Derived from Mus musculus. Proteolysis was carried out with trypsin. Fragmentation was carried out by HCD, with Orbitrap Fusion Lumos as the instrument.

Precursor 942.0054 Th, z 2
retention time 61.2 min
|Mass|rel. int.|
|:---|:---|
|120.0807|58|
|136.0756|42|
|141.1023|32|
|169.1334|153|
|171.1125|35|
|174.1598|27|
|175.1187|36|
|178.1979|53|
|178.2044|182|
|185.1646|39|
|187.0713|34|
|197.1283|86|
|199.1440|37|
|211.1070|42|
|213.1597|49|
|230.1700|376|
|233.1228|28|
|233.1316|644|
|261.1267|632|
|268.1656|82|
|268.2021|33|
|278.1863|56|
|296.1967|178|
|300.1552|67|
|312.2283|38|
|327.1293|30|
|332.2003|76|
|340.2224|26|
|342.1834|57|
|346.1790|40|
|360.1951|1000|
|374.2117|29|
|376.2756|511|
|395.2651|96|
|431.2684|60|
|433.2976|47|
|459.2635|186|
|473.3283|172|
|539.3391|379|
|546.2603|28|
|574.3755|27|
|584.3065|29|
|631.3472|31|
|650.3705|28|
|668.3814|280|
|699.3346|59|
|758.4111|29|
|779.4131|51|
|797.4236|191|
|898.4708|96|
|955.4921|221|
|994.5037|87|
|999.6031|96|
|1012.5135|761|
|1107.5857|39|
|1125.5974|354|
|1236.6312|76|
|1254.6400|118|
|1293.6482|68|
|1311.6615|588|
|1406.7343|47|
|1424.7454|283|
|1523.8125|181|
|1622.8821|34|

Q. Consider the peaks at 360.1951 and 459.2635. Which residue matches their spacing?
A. The match is valine (V): gap 99.0684, residue mass 99.0684.

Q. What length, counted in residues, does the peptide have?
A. Residue count: 15.

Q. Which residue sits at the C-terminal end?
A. K = lysine.

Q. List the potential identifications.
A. M[Oxidation]IVVLGEIGGTEEYK[TMT6plex]
Confidence: 99%

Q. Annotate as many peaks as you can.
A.
136.0756 imm Y
171.1125 int(LG)
185.1646 int(IV-28)
187.0713 int(GE)
197.1283 b2-64
199.1440 int(VV)
213.1597 int(IV)
230.1700 cleaved tag
233.1316 a2
261.1267 b2
296.1967 b3-64
300.1552 int(LGE)
312.2283 int(IVV)
332.2003 a3
342.1834 b3-18
360.1951 b3
376.2756 y1
395.2651 b4-64
431.2684 a4
459.2635 b4
539.3391 y2
650.3705 y3-18
668.3814 y3
758.4111 b7
779.4131 y4-18
797.4236 y4
898.4708 y5
955.4921 y6
994.5037 y7-18
1012.5135 y7
1107.5857 y8-18
1125.5974 y8
1236.6312 y9-18
1254.6400 y9
1293.6482 y10-18
1311.6615 y10
1406.7343 y11-18
1424.7454 y11
1523.8125 y12
1622.8821 y13